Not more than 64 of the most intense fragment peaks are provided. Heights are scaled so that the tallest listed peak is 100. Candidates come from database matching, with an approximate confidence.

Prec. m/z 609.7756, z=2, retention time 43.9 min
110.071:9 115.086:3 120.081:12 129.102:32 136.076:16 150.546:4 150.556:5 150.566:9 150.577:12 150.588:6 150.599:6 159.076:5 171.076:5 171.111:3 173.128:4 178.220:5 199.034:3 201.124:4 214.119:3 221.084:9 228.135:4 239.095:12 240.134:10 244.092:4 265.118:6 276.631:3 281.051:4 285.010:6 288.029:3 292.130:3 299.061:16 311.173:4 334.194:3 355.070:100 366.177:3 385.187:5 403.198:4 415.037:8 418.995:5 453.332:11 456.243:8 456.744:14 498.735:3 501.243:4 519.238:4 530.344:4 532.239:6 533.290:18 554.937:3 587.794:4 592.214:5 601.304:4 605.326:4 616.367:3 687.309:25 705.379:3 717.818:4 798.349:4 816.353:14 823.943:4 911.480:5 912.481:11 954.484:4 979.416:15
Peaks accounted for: {"501.243": "y3 +YRY", "687.309": "y5 +GE", "816.353": "y6 +E", "979.416": "y7 +Y", "240.134": "b2 +[Gln->pyro-Glu]-QK", "403.198": "b3 +Y", "532.239": "b4 +E", "519.238": "b8++", "798.349": "y6-H2O", "385.187": "b3-H2O", "136.076": "imm. Y"}
Call: [Gln->pyro-Glu]-QKYEGEYRY
Confidence: 0.99
Other contenders: none in contention
Share of listed intensity explained: 20%
Backbone bonds with an ion: 5 of 8
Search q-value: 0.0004
Taxon: Homo sapiens
Stretches of unproven order: Q1-K2, G5-E6, Y7-R8

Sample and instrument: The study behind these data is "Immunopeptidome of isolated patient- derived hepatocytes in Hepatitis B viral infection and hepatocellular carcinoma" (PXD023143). The sample was prepared from Homo sapiens. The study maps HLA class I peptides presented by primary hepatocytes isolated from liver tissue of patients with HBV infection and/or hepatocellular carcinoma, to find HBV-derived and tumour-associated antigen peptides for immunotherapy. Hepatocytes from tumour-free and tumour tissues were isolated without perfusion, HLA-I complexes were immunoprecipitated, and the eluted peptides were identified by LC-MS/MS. The sample: extract: HLA-I bound peptides (immunoprecipitation). Protease: none. Instrument: Orbitrap Fusion Lumos, HCD.